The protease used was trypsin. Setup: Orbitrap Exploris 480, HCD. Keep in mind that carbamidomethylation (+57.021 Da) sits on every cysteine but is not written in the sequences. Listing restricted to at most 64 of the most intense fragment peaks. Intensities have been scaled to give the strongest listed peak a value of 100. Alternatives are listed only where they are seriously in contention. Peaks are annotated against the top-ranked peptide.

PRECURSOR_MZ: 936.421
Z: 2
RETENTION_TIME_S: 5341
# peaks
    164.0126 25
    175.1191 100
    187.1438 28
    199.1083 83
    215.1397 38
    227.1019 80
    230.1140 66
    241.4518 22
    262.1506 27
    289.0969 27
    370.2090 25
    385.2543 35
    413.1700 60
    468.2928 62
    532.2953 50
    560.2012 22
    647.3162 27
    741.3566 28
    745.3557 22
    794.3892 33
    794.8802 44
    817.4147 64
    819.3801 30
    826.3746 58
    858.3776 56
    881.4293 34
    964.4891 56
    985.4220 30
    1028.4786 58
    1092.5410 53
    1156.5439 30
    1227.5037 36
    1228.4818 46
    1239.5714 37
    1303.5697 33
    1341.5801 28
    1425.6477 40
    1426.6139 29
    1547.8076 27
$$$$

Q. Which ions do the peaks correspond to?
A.
175.1191 → y1
385.2543 → y3
413.1700 → PEGE internal
468.2928 → y4-64
532.2953 → y4
560.2012 → PEGEM[+15.9949] internal
647.3162 → y5
794.3892 → y6
817.4147 → y7-64
826.3746 → y14-64^2
858.3776 → y14^2
881.4293 → y7
964.4891 → y8-64
1028.4786 → y8
1092.5410 → y9-64
1156.5439 → y9
1303.5697 → y10
1425.6477 → y12-64

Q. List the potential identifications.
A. GVPEGEM[+15.9949]QFSFDM[+15.9949]PLR
Reliability: very high

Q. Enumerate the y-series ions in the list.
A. y1, y3, y4, y5, y6, y7, y8, y9, y10 and y14.

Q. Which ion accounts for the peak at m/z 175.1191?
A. Ion y1 is the peak at m/z 175.1191: the last residue (R), charge 1+.

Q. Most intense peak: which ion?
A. The peak at m/z 175.1191 is assigned to y1, which represents the last residue (R), charge 1+.